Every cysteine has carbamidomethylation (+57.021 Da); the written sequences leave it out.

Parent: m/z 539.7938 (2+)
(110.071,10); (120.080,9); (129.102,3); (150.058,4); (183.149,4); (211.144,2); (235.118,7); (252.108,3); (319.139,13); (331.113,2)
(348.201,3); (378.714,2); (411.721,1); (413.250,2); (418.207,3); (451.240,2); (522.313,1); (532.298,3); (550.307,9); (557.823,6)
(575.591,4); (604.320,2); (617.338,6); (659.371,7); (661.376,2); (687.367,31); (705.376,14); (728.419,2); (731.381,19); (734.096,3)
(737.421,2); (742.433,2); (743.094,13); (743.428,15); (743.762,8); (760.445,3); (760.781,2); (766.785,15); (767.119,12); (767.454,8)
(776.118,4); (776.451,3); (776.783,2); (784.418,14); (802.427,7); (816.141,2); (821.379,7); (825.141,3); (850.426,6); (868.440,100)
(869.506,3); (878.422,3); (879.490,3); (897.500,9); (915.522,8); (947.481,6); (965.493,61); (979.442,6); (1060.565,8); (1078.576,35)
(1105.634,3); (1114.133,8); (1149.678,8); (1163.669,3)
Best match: LPHNAKVHY [0.99]
Mods: none
Intensity explained: 51%
Backbone bonds with an ion: 7 of 8
Protein: Protein O-mannosyl-transferase TMTC1 (TMTC1, Q8IUR5)
Residues: 479-487
Order not shown by the fragments: A5-K6
Identified fragments:
imm H	110.071
a_2	183.149
b_2	211.144
internal PH	235.118
internal HN	252.108
y_2	319.139
b_3	348.201
internal NAKV	413.250
y_3	418.207
internal HNAK	451.240
y_5	617.338
b_6	661.376
y_6	731.381
b_7-H2O	742.433
b_7	760.445
y_7	868.440
a_8	869.506
b_8-H2O	879.490
b_8	897.500
y_8	965.493
precursor	1078.576

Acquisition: The sample: organism: Homo sapiens infected with Mycobacterium bovis BCG; strain: THP-1; material: macrophage-like cells (PMA-differentiated); treatment: infection with BCG-GFP; extract: HLA class I-bound peptides (W6/32 immunoprecipitation); fraction: pooled odd HPLC fractions. Undigested sample; no protease applied. Instrument: Orbitrap Fusion Lumos.